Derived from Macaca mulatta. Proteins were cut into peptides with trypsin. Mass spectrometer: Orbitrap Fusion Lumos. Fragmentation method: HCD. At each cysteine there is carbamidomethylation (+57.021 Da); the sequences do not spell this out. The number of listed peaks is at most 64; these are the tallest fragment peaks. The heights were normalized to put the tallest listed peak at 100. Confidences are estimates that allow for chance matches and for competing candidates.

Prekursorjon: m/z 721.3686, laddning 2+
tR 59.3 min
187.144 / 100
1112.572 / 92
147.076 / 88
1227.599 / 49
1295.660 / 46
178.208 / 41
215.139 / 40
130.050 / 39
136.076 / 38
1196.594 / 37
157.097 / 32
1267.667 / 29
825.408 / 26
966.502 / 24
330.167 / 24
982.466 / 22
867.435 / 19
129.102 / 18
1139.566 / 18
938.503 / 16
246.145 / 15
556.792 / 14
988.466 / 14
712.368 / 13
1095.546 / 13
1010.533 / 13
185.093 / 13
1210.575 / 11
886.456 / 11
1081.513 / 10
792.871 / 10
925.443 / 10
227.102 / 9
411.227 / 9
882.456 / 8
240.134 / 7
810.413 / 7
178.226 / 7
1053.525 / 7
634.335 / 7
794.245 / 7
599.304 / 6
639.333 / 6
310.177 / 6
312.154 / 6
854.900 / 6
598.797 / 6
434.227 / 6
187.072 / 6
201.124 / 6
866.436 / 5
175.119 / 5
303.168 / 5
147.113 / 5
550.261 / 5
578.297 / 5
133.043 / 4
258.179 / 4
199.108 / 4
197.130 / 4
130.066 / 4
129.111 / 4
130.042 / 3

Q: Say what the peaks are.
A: 147.08: y1 +Q; 246.15: y2 +V; 303.17: y3 +G; 1112.57: y10; 556.79: y10++; 1227.60: y11 +D; 215.14: b2 +TL; 330.17: b3 +D; 712.37: b6 +PER; 1010.53: b9 +LGQ; 1139.57: b10 +E; 1196.59: b11 +G; 598.80: b11++; 1295.66: b12 +V; 130.05: y1-NH3; 1095.55: y10-NH3; 1210.58: y11-NH3; 197.13: b2-H2O; 312.15: b3-H2O; 639.33: b12-H2O++; 187.14: a2; 1267.67: a12; 129.10: GV-CO internal; 157.10: GV internal; 187.07: EG internal; 199.11: PE-CO internal; 227.10: PE internal; 599.30: b11++ isotope

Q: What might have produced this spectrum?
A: TLDPERLGQEGVQ, 99%

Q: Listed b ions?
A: b2, b3, b6, b9, b10, b11 and b12.